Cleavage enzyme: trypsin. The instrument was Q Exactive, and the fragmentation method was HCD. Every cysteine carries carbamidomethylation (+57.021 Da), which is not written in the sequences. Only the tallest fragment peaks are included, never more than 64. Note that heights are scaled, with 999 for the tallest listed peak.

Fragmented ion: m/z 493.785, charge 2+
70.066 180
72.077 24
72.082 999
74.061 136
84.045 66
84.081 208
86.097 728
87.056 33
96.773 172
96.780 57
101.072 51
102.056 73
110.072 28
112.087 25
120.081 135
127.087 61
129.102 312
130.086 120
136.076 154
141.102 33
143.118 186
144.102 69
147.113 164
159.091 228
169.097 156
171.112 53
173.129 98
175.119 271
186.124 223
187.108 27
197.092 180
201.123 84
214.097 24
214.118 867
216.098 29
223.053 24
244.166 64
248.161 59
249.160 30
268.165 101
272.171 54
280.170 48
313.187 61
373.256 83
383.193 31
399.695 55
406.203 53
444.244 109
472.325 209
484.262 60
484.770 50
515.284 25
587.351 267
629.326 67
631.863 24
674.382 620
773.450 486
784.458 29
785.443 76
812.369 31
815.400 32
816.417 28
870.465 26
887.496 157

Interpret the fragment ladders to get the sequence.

The precursor at m/z 493.785, charge 2+, has a neutral mass of 985.555 Da.

Here is the y series, read from the C-terminus and starting from water plus a proton (19.018):
y1 175.119: +156.101 = R
y3 373.256: +198.137 = tentatively V + V
y4 472.325: +99.069 = V
y5 587.351: +115.026 = D
y6 674.382: +87.031 = S
y7 773.450: +99.068 = V
y8 887.496: +114.046 = N
From the last y ion to the intact peptide (MH+): 99.07 = V

b ladder, starting at 1.007 for a proton, read from the N-terminus:
b2 214.118: +213.111 = maybe G + R, or N + V; order not shown
b3 313.187: +99.069 = V

What the steps support is VNVSDV[gap 198.137]R; they leave the rest open.

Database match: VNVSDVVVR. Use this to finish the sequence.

VV accounts for the 198.137 gap (calc. 198.137).
The peptide's calculated mass is 985.556 Da.

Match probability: 0.99
Annotation: 72.082 -> V immonium, 214.118 -> b2, 674.382 -> y6, 773.450 -> y7, 175.119 -> y1, 587.351 -> y5, 186.124 -> a2, 472.325 -> y4, 197.092 -> b2-NH3, 887.496 -> y8, 169.097 -> int VS-H2O, 373.256 -> y3, 313.187 -> b3, 87.056 -> N immonium, 383.193 -> b4-NH3, 187.108 -> int VS, 870.465 -> y8-NH3, 112.087 -> R-NH3 immonium